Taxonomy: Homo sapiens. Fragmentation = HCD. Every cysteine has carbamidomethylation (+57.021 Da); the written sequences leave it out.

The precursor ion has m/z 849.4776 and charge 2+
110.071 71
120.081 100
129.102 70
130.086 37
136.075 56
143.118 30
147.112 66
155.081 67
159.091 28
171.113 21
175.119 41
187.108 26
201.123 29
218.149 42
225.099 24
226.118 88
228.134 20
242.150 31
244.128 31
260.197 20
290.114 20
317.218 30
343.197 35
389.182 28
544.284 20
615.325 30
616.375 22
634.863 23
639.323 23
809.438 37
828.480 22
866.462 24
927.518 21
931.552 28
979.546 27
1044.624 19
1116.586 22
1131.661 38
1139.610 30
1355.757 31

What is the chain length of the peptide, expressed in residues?
Its length is 16 residues.

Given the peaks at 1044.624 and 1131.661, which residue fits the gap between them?
Spacing 87.037 -> serine (S), residue mass 87.032.

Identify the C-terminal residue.
K = lysine.

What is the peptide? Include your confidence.
(carb)-TVVSHSLTTLGLEVAK
Probability: 0.99
Also possible: none

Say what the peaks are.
[(110.071, "immonium H"), (129.102, "y1-H2O"), (130.086, "y1-NH3"), (143.118, "int. LG-CO"), (147.112, "y1"), (171.113, "int. LG"), (187.108, "int. VS"), (201.123, "y2-NH3"), (218.149, "y2"), (225.099, "int. SH"), (226.118, "b2-H2O"), (244.128, "b2"), (317.218, "y3"), (343.197, "b3"), (634.863, "y12(2+)"), (931.552, "y9"), (1044.624, "y10"), (1131.661, "y11"), (1139.610, "b11"), (1355.757, "y13")]

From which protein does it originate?
Lamina-associated polypeptide 2, isoform alpha (TMPO, P42166), residues 463 to 478.